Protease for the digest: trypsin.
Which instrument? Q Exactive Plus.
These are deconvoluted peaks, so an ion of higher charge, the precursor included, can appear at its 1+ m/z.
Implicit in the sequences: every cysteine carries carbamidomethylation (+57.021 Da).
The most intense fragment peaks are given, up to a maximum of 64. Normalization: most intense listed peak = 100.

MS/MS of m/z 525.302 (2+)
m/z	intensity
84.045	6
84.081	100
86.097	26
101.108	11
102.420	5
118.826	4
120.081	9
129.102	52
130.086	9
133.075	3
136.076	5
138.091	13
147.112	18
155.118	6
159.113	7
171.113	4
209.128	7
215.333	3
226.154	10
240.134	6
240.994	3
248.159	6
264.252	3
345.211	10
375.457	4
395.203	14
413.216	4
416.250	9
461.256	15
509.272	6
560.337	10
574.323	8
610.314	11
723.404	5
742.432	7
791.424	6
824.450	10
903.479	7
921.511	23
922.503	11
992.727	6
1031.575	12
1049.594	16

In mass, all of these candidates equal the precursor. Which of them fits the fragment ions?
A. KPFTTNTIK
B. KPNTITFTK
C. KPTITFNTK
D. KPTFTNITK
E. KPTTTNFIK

Answer: C
Matched fragment ions of the b and y series: 6 for A, 7 for B, 10 for C, 8 for D and 7 for E.

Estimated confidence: 99%
Labelled peaks: 147.112 = y1 | 248.159 = y2 | 509.272 = y4 | 610.314 = y5 | 723.404 = y6 | 824.450 = y7 | 921.511 = y8 | 461.256 = y8^2 | 226.154 = b2 | 903.479 = b8 | 129.102 = y1-H2O | 130.086 = y1-NH3 | 209.128 = b2-NH3 | 101.108 = a1 | 1049.594 = precursor | 84.081 = K-NH3 immonium | 86.097 = L/I immonium | 120.081 = F immonium